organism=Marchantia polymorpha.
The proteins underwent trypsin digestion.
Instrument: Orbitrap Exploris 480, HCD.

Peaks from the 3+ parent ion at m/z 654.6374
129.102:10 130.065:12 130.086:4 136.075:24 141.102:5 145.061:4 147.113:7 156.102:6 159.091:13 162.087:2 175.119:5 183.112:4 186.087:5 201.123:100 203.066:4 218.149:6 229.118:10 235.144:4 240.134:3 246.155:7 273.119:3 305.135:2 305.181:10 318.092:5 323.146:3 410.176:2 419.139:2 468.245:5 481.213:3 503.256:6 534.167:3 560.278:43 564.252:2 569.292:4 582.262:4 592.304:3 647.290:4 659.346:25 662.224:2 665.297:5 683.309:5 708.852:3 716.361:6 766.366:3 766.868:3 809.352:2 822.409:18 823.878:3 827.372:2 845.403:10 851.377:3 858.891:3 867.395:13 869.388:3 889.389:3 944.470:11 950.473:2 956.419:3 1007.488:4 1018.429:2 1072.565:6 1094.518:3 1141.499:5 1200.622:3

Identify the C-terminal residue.
K, lysine.

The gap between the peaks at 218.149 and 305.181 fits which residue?
The interval measures 87.032 and matches serine (S), residue mass 87.032.

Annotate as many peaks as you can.
- y1, 147.113
- y2, 218.149
- y3, 305.181
- y4, 468.245
- y5, 569.292
- y6, 716.361
- y7, 845.403
- y8, 944.470
- y9, 1072.565
- y10, 1200.622
- y12++, 708.852
- y13++, 766.366
- y14++, 823.878
- y15++, 867.395
- b2, 229.118
- b9, 1018.429
- y1-H2O, 129.102
- y1-NH3, 130.086
- y10-NH3++, 592.304
- a2, 201.123
- internal SD, 203.066
- internal SDD, 318.092
- internal SDDT, 419.139
- imm Y, 136.075
- y13++ isotope, 766.868

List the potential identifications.
DISDDTDQKVEFTYSAK 99%

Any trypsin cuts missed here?
1 altogether: after K9.

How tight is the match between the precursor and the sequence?
Error +0.1 ppm vs. calculated m/z 654.6373.

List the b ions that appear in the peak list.
b2 and b9.

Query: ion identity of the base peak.
Peak at m/z 201.123, assigned a2: the first 2 residues (DI), charge 1+, minus CO.